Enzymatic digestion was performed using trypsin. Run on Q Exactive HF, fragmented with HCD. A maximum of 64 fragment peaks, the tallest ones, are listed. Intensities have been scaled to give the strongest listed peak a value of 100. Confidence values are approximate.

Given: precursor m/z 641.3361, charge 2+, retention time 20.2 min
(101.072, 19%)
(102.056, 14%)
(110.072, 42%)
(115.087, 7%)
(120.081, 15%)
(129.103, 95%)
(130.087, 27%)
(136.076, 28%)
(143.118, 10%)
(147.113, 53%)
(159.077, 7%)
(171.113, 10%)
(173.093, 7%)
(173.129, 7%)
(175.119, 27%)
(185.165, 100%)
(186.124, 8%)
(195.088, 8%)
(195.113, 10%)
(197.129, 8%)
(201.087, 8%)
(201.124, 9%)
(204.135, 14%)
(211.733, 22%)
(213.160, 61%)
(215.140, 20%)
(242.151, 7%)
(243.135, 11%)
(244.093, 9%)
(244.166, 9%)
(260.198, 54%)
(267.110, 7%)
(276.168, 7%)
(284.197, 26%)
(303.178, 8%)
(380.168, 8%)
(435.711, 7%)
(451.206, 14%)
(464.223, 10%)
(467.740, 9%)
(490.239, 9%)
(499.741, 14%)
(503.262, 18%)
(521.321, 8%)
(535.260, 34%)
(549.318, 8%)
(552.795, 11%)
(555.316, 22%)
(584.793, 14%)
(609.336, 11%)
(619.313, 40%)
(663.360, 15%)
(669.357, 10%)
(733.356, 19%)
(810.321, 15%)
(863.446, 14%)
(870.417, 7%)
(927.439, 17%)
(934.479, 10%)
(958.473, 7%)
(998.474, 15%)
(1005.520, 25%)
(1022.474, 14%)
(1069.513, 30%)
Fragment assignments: 185.165 a2 | 129.103 y1-18 | 213.160 b2 | 260.198 y2 | 147.113 y1 | 110.072 Imm-H | 619.313 y5 | 535.260 y10(2+) | 1069.513 y10 | 130.087 y1-17 | 284.197 b3 | 1005.520 y10-64 | 555.316 y5-64 | 733.356 y6 | 503.262 y10-64(2+) | 927.439 y8 | 663.360 b7 | 998.474 y9 | 1022.474 b10 | 499.741 y9(2+) | 584.793 y11(2+) | 609.336 prec-64(2+) | 552.795 y11-64(2+) | 143.118 int VA-28 | 669.357 y6-64 | 171.113 int VA | 934.479 y9-64 | 464.223 y8(2+) | 467.740 y9-64(2+) | 549.318 b6 | 380.168 int AGHN | 521.321 a6 | 195.088 int GH | 870.417 y7 | 242.151 int VAA | 435.711 y7(2+) | 958.473 b10-64
Candidate: LVAAGHNPM(ox)DIK (favoured); or LVAAGHNPM(ox)DLK (outside chance)
These differ only by I and L, which have the same mass.